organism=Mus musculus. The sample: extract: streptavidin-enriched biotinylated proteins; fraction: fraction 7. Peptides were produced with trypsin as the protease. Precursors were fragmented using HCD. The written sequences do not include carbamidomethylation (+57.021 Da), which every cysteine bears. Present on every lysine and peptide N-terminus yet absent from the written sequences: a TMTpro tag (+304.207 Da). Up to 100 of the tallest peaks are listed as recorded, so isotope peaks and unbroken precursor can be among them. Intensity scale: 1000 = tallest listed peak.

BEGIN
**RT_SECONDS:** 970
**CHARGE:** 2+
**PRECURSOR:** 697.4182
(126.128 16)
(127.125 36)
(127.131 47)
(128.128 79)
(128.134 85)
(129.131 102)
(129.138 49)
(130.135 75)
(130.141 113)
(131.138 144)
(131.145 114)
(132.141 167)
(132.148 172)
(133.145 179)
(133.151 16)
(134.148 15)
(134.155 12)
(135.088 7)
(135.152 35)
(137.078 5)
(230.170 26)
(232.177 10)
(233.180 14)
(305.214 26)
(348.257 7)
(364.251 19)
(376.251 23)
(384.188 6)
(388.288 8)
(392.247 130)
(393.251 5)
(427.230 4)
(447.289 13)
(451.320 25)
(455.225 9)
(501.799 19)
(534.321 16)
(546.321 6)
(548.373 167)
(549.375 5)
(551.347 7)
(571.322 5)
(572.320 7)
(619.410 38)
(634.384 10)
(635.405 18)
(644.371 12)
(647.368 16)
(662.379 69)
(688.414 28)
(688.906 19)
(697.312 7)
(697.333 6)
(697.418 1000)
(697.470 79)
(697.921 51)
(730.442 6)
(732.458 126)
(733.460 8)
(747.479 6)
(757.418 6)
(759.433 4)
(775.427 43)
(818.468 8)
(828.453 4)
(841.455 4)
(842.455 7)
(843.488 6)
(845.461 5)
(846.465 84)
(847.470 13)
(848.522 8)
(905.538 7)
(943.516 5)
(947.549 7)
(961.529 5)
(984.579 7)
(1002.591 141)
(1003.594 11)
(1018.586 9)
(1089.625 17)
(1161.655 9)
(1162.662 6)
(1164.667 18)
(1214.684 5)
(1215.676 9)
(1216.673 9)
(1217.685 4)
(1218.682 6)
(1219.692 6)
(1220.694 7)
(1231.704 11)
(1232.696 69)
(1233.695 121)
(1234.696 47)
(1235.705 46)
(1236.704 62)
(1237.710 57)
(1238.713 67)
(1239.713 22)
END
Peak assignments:
ion	m/z
y1	451.320
y2	548.373
y3	619.410
y5	848.522
y6	905.538
y7	1002.591
y7++	501.799
b1	392.247
b3	546.321
b4	647.368
b5	775.427
b6	846.465
b7	943.516
y4-NH3	730.442
y7-H2O	984.579
b5-H2O	757.418
b6-H2O	828.453
a1	364.251
a6	818.468
p-H2O++	688.414
p-NH3++	688.906
p++	697.418
internal PGTQ	384.188
internal PGTQA	455.225
tag ion	305.214
reporter ion	126.128
reporter ion	127.125
reporter ion	127.131
reporter ion	128.128
reporter ion	128.134
reporter ion	129.131
reporter ion	129.138
reporter ion	130.135
reporter ion	130.141
reporter ion	131.138
reporter ion	131.145
reporter ion	132.141
reporter ion	132.148
reporter ion	133.145
reporter ion	133.151
reporter ion	134.148
reporter ion	134.155
reporter ion	135.152
b1 isotope	393.251
y2 isotope	549.375
p++ isotope	697.921
b6 isotope	847.470
y7 isotope	1003.594
Peptide candidates:
1) SPGTQAPK (confident)
Modifications: only the fixed ones | Elemental formula: C49[13C]14H106N12[15N]4O18 | Calculated mass: 1392.8222 Da | Explained intensity: 75% | Cleavages seen: 7 of 7 | Species: Mus musculus | Observed mass: 1392.822 Da